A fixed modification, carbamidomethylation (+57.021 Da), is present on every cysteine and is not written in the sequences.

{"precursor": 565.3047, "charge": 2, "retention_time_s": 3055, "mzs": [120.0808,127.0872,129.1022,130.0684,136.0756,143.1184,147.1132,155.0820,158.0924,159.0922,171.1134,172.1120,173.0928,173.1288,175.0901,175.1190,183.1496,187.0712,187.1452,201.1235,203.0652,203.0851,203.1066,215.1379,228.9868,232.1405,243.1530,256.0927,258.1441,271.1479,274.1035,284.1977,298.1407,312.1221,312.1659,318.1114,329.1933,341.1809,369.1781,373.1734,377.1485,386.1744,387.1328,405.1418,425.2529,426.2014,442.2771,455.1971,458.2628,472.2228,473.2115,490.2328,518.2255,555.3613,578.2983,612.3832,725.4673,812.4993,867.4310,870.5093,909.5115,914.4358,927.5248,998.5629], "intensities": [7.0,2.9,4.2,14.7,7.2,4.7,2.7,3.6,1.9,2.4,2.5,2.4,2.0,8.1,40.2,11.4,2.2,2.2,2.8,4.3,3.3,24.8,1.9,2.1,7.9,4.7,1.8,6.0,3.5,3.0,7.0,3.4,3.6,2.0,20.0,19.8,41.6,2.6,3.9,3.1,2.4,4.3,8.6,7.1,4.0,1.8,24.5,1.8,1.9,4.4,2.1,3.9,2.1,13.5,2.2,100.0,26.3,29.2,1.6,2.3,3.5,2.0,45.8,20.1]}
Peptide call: MADSLGLLPGR (0.99)
Modifications: none
Precursor mass error: -1.1 ppm
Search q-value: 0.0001
Precursor neutral mass: 1128.595 Da
Stretches of unproven order: none
Peak assignments:
  175.12 y1
  232.14 y2
  329.19 y3
  442.28 y4
  555.36 y5
  612.38 y6
  725.47 y7
  812.50 y8
  927.52 y9
  998.56 y10
  203.09 b2
  318.11 b3
  405.14 b4
  518.23 b5
  158.09 y1-NH3
  312.17 y3-NH3
  425.25 y4-NH3
  909.51 y9-H2O
  387.13 b4-H2O
  175.09 a2
  377.15 a4
  490.23 a5
  127.09 int. PG-CO
  143.12 int. LG-CO
  155.08 int. PG
  171.11 int. LG
  173.13 int. SL-CO
  187.07 int. AD
  201.12 int. SL
  203.07 int. DS
  256.09 int. ADS-H2O
  258.14 int. SLG
  274.10 int. ADS
  284.20 int. LGL
  373.17 int. DSLG

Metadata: Experimental condition: organism: Metallosphaera javensis; material: whole cells; treatment: none (host monoculture). Proteins were cut into peptides with trypsin. Fragment spectra were generated by HCD and measured on Orbitrap Exploris 480.